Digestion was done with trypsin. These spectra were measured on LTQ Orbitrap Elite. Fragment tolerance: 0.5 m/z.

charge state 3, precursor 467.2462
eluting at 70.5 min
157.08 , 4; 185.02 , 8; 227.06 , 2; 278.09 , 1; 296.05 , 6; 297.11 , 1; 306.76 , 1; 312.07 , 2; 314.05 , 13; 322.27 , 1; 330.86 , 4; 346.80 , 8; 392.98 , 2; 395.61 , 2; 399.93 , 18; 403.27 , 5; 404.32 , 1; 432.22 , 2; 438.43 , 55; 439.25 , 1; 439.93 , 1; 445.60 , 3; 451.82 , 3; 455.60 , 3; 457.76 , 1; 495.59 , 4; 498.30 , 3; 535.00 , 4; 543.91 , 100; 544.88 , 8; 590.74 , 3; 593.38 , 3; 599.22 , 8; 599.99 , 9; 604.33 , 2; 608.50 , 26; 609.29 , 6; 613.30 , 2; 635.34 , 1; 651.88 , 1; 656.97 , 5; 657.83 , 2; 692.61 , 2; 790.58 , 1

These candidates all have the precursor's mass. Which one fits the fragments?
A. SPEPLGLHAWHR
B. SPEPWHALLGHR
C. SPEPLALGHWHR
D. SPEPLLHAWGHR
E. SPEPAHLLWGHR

C, peptide SPEPLALGHWHR.

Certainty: secure, 99%
Peak assignments:
  185.02 b2
  296.05 b3-H2O
  312.07 y2
  314.05 b3
  346.80 y5++
  399.93 y10-H2O+++
  403.27 y6++
  438.43 y11+++ or y7++
  451.82 b9++
  498.30 y3
  543.91 y9++
  599.22 y10-H2O++
  604.33 b11-H2O++
  608.50 y10++
  613.30 b11++
  656.97 y11++